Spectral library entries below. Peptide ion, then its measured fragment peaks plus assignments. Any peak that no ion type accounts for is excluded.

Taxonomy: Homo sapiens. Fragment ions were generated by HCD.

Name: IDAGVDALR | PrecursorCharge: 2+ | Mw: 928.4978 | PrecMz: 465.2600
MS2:
157.135  109 AL-CO internal
158.094  33 y1-NH3
175.120  312 y1
185.130  31 AL internal
201.125  312 a2
229.120  463 b2
244.094  81 DAG internal
271.180  28 y2-NH3
288.204  28 y2
300.157  41 b3
339.170  30 b4-H2O
343.165  43 DAGV internal
359.243  640 y3
457.244  37 y4-NH3
474.271  382 y4
573.346  109 y5
630.364  409 y6
701.399  1000 y7
799.408  36 y8-NH3
816.427  400 y8
Chance of being right: 99%

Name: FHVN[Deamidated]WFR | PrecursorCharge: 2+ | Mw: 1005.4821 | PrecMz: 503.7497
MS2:
110.072  283 immonium H
120.081  178 immonium F
158.093  48 y1-NH3
159.092  46 immonium W
175.119  164 y1
209.141  111 HV-CO internal
237.135  114 HV internal
257.140  244 a2
285.135  875 b2
305.161  54 y2-NH3
322.187  48 y2
384.205  115 b3
430.215  549 y6^2
491.241  40 y3-NH3
499.231  41 b4
508.269  404 y3
623.296  465 y4
722.364  1000 y5
859.421  45 y6
Chance of being right: 99%